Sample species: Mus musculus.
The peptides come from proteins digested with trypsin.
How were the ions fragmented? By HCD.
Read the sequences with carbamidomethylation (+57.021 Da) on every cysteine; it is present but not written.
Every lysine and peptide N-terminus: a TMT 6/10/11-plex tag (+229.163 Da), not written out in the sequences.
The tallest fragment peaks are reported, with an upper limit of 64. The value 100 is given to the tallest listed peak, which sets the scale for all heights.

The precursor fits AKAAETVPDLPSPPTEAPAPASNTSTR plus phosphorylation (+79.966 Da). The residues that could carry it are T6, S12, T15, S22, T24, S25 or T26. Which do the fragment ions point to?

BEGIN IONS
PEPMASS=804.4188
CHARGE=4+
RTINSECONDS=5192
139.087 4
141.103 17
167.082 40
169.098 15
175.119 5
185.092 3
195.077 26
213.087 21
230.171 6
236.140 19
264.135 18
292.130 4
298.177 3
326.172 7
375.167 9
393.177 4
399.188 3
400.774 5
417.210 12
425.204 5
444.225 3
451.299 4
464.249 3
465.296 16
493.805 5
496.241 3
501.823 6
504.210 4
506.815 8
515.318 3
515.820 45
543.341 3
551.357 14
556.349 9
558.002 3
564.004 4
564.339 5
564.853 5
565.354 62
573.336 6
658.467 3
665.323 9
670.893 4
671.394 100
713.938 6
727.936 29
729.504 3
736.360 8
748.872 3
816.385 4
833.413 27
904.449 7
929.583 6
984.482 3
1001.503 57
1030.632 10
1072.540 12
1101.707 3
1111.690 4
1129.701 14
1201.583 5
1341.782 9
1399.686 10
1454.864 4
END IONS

The ions y15^2 at 748.872 and y14 at 1399.686 fit S12 and not T15. Supporting ion data: b6^2 at 515.820, b7^2 at 565.354 and b9^2 at 671.394. Fit: S12, not T6. Supporting ion data: y8 at 833.413, y10 at 1001.503 and y11 at 1072.540. Fit: S12, not S22. S12 bears the modification, and the peptide is AKAAETVPDLPS[Phospho]PPTEAPAPASNTSTR.

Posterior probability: 0.99
Ion assignments:
y1 +R	175.12
y4 +TST	464.25
y6 +SN	665.32
y7 +A	736.36
y8 +P	833.41
y8^2	417.21
y9 +A	904.45
y10 +P	1001.50
y11 +A	1072.54
y12 +E	1201.58
y14 +PT	1399.69
y15^2 +P	748.87
b2 +AK	658.47
b3 +A	729.50
b4^2 +A	400.77
b5 +E	929.58
b5^2	465.30
b6 +T	1030.63
b6^2	515.82
b7 +V	1129.70
b7^2	565.35
b9 +PD	1341.78
b9^2	671.39
b10 +L	1454.86
b10^2	727.94
y8-NH3	816.39
y10-NH3	984.48
b6-H2O^2	506.82
b7-H2O	1111.69
b7-H2O^2	556.35
a7	1101.71
int(AP-CO)	141.10
int(AP)	169.10
int(PD-CO)	185.09
int(PD)	213.09
int(TVP)	298.18
int(PDL)	326.17
int(PTEA)	399.19
int(PPTE)	425.20
int(PPTEA)	496.24
cleaved tag	230.17